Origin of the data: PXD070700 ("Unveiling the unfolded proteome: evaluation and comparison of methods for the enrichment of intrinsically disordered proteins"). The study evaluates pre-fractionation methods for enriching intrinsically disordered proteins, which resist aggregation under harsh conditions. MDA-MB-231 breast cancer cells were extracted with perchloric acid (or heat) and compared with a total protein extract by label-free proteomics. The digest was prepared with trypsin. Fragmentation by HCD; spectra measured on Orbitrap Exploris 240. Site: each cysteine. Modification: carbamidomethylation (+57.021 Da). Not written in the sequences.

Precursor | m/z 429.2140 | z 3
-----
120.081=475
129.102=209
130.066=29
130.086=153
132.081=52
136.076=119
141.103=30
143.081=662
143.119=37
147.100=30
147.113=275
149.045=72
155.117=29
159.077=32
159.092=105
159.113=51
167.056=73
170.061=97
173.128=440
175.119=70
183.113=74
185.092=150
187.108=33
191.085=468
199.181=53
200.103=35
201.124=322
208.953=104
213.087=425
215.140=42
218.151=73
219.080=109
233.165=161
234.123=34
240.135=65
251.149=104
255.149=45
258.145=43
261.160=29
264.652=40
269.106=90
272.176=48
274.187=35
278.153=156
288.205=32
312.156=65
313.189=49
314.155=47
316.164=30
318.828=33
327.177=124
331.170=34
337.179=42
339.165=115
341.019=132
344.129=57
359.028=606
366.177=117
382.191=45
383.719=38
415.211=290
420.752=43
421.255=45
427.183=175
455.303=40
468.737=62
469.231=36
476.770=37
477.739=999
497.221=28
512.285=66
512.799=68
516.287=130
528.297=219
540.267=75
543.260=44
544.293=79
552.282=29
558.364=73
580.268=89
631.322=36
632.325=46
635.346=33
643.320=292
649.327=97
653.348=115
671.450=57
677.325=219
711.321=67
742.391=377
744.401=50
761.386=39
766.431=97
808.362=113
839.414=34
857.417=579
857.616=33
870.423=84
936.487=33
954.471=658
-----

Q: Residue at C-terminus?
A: Lysine, i.e. K.

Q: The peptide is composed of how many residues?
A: Number of residues: 11.

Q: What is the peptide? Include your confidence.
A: ISMPDVDLHMK
Reliability: 99%

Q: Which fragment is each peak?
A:
147.113 y1
278.153 y2
415.211 y3
528.297 y4
264.652 y4^2+
742.391 y6
857.417 y7
954.471 y8
477.739 y8^2+
318.828 y8^3+
543.260 y9^2+
201.124 b2
129.102 y1-H2O
130.086 y1-NH3
839.414 y7-H2O
468.737 y8-H2O^2+
469.231 y8-NH3^2+
183.113 b2-H2O
314.155 b3-H2O
173.128 a2
643.320 p^2+
312.156 int PDV
344.129 int MPD
366.177 int DLH
382.191 int LHM
427.183 int PDVD
497.221 int DLHM
540.267 int PDVDL
677.325 int PDVDLH